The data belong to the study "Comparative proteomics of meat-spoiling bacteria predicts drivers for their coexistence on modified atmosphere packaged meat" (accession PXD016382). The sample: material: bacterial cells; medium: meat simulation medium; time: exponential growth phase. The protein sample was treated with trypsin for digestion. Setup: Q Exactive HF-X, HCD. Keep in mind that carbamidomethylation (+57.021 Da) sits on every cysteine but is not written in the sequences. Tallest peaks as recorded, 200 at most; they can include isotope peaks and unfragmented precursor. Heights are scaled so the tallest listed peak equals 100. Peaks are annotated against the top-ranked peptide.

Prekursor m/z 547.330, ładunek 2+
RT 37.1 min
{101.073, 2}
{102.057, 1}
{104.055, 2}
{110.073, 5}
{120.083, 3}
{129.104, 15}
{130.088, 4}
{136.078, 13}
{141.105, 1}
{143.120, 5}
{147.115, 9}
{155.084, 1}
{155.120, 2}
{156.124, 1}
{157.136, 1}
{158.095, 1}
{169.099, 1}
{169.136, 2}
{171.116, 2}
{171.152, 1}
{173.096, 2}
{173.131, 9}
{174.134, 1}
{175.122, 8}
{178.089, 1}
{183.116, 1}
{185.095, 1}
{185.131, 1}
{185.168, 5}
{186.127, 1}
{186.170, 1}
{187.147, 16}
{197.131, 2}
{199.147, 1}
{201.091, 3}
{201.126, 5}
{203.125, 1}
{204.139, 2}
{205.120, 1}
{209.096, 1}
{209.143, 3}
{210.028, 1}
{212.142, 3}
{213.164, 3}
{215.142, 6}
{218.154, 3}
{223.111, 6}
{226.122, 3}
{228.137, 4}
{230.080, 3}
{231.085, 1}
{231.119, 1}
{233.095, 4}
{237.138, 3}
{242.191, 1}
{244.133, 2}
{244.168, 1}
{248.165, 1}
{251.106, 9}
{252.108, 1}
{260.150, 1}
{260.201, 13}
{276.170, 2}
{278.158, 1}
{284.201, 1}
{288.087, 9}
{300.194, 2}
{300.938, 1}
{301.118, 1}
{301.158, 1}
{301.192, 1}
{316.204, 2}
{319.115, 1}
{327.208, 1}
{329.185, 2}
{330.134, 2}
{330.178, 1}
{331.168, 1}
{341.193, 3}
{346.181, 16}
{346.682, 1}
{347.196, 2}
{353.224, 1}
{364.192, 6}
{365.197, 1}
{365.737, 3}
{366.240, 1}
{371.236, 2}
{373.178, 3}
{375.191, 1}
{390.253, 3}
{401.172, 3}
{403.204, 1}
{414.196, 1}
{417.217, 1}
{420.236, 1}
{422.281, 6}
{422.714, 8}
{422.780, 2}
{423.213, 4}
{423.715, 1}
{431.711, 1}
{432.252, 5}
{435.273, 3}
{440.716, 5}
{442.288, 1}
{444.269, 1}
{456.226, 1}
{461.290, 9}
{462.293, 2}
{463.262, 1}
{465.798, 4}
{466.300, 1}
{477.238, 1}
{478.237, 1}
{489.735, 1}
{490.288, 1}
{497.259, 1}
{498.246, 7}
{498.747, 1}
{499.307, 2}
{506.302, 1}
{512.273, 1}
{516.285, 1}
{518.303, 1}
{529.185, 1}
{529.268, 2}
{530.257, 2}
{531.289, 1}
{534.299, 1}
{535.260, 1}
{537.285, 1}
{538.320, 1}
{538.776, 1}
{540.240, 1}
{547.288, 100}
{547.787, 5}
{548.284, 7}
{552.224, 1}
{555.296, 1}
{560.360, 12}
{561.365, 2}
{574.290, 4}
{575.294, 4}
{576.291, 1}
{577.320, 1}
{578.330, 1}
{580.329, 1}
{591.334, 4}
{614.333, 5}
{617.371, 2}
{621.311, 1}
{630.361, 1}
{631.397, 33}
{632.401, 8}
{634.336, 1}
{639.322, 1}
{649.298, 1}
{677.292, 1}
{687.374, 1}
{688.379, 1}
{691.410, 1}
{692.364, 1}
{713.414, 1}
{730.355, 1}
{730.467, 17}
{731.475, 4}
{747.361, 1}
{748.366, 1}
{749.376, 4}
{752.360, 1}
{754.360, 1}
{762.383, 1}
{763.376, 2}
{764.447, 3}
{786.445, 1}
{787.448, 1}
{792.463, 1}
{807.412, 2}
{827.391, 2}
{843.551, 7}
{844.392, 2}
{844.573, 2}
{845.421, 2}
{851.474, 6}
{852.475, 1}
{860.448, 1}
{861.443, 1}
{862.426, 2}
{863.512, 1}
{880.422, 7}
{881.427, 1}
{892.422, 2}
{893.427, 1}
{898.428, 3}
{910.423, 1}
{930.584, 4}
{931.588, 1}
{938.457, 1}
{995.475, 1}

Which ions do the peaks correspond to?
- 631.397: y6
- 730.467: y7
- 346.181: b3-H2O
- 136.078: immonium Y
- 560.360: y5
- 461.290: y4
- 251.106: b2
- 175.122: y1
- 632.401: y6 13C
- 843.551: y8
- 422.281: y8++
- 223.111: a2
- 364.192: b3
- 930.584: y9
- 731.475: y7 13C
- 233.095: b2-H2O
- 465.798: y9++
- 365.737: y7++
- 390.253: y3
- 561.365: y5 13C
- 300.194: int SLV
- 371.236: int SLVA
- 316.204: y6++
- 422.780: y8++ 13C
- 329.185: int AVAS
- 462.293: y4 13C
- 538.320: prec-H2O++
- 931.588: y9 13C
- 463.262: b4
- 466.300: y9++ 13C
- 284.201: int LVA
- 516.285: b5-H2O
- 365.197: b3 13C
- 506.302: a5
- 534.299: b5
- 366.240: y7++ 13C
- 252.108: b2 13C
- 158.095: y1-NH3

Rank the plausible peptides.
YSLVAVASKR - confident, 99%

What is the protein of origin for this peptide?
DNA-directed RNA polymerase subunit omega (rpoZ, A0A291KIU7, Brochothrix thermosphacta), residues 18 to 27.

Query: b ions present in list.
b2, b3, b4 and b5.